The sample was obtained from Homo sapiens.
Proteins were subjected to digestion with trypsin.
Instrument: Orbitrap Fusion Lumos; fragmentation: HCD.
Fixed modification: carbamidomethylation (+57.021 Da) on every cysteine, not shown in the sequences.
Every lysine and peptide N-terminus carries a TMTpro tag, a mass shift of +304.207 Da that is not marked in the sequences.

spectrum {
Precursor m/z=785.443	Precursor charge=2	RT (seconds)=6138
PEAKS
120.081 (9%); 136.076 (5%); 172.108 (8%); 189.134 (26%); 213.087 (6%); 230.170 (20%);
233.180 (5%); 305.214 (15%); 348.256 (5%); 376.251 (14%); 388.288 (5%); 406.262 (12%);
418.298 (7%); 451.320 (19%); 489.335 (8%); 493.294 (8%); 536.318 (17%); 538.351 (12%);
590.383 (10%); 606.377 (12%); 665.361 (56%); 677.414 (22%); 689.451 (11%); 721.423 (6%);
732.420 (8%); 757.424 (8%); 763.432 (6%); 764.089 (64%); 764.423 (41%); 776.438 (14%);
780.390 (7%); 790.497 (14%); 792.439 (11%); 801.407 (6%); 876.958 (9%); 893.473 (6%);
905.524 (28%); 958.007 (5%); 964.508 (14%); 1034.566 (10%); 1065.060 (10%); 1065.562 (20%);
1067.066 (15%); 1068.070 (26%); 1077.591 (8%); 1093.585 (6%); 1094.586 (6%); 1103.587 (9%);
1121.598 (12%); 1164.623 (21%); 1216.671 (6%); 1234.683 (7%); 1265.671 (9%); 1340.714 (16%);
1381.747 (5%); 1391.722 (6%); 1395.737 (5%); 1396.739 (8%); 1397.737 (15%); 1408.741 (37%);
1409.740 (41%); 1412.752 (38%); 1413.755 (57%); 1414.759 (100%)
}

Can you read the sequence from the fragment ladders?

The 2+ precursor ion, m/z 785.443, has neutral mass 1568.871 Da.

y ions read from the C-terminal end; the starting point is water plus a proton (19.018):
y ion 189.134: +170.116 = a gap that fits A + V, or G + L/I (order open)
y ion 536.318: +347.184 = an unassigned stretch
y ion 665.361: +129.043 = E
y ion 780.390: +115.029 = D
y ion 893.473: +113.083 = L/I
y ion 964.508: +71.035 = A
y ion 1077.591: +113.083 = L/I
y ion 1164.623: +87.032 = S
Whole peptide (MH+) minus the last y ion: 405.26 = T with the terminal +304.21

b ladder from the N-terminus, baseline proton = 1.007:
b1 406.262: +405.255 = T with the terminal +304.21
b2 493.294: +87.032 = S
b3 606.377: +113.083 = L/I
b4 677.414: +71.037 = A
b5 790.497: +113.083 = L/I
b6 905.524: +115.027 = D
b7 1034.566: +129.042 = E
b8 1121.598: +87.032 = S
b9 1234.683: +113.085 = L/I
b10 1381.747: +147.064 = F
(MH+ - H2O) less the final b ion: 170.12 = a gap that fits A + V, or G + L/I (order open)

The steps fix TSLALDESLF[gap 170.116], where a mass stands for residues that they leave open. Any L could be I.

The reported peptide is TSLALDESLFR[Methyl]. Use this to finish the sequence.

- R[Methyl]: calculated 170.117, observed 170.116
The whole peptide comes to 1568.873 Da, against 1568.871 measured.

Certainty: 90%
Peak labels: Imm-F 120.081; y(1)-NH3 172.108; y(1) 189.134; tag ion 305.214; b(1) 406.262; b(2) 493.294; y(4) 536.318; b(3) 606.377; y(5) 665.361; b(4) 677.414; p-H2O 2+ 776.438; y(6) 780.390; b(5) 790.497; y(7) 893.473; b(6) 905.524; y(8) 964.508; b(7) 1034.566; y(9) 1077.591; b(8)-H2O 1103.587; b(8) 1121.598; y(10) 1164.623; b(9)-H2O 1216.671; b(9) 1234.683; b(10) 1381.747